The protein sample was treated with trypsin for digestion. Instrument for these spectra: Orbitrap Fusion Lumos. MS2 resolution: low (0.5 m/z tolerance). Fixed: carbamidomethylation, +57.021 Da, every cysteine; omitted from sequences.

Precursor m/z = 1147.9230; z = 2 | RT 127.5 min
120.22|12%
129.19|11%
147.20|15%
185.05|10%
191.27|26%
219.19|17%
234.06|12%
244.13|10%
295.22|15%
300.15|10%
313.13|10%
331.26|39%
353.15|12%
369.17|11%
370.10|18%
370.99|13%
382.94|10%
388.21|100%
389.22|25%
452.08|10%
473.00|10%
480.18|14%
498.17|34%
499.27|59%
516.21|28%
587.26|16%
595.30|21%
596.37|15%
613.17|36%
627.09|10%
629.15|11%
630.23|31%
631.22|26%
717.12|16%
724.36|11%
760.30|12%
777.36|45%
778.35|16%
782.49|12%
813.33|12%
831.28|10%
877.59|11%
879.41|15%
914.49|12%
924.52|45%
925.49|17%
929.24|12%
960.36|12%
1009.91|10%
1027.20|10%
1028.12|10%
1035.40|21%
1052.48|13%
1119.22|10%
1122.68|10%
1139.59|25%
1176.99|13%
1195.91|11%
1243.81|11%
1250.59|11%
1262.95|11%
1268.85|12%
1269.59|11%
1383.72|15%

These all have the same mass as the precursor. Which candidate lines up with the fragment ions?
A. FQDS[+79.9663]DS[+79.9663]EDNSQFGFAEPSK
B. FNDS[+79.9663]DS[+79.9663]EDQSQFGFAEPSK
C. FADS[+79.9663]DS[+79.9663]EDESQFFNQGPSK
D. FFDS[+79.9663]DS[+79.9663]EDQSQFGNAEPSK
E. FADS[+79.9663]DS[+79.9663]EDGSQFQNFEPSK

Answer: C (FADS[+79.9663]DS[+79.9663]EDESQFFNQGPSK).

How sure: 99%
Ions assigned: 388.21 = y4, 499.27 = y5-NH3, 777.36 = y7, 924.52 = y8, 331.26 = y3, 630.23 = y6, 516.21 = y5, 191.27 = a2, 1139.59 = y10, 389.22 = y4 13C, 925.49 = y8 13C, 219.19 = b2, 778.35 = y7 13C, 147.20 = y1, 1383.72 = y12, 1052.48 = y9, 929.24 = b8-H3PO4, 234.06 = y2, 129.19 = y1-H2O, 1250.59 = y11-H2O, 1027.20 = b8